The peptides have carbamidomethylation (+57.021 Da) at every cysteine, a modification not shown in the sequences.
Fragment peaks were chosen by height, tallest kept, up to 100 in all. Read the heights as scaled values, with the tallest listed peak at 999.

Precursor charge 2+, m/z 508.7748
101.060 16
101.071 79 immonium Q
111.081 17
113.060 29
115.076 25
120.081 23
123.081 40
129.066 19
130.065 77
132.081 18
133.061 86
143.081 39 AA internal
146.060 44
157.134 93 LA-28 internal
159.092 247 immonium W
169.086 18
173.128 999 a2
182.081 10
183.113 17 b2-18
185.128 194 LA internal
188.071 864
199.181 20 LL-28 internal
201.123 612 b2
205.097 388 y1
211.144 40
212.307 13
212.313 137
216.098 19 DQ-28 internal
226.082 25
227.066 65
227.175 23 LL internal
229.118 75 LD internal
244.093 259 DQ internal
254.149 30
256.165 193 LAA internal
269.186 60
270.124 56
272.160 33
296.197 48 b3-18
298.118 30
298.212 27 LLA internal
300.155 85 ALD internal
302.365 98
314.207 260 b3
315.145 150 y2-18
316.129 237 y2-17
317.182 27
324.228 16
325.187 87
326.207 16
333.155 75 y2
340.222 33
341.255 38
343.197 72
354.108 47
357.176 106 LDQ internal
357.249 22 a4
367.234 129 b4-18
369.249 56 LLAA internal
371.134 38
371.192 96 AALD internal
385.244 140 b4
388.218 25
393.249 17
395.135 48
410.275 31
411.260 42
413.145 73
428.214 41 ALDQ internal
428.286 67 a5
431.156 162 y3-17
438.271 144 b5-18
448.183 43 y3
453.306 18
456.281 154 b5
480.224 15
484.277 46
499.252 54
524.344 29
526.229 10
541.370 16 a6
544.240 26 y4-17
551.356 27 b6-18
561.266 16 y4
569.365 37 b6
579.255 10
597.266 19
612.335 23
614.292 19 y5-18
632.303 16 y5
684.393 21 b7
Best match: SLLAALDQW
Certainty: 0.99
Mods: none
Chemical formula: C47H73N11O14
Monoisotopic mass: 1015.5338 Da
Mass error: +1.2 ppm
Peptide ends: one end was not made by the enzyme
Residues whose order the peaks leave open: S1-L2

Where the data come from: Taxonomy: Legionella pneumophila. enzyme=trypsin. The fragmentation method was HCD, and the measurements were made on Q Exactive.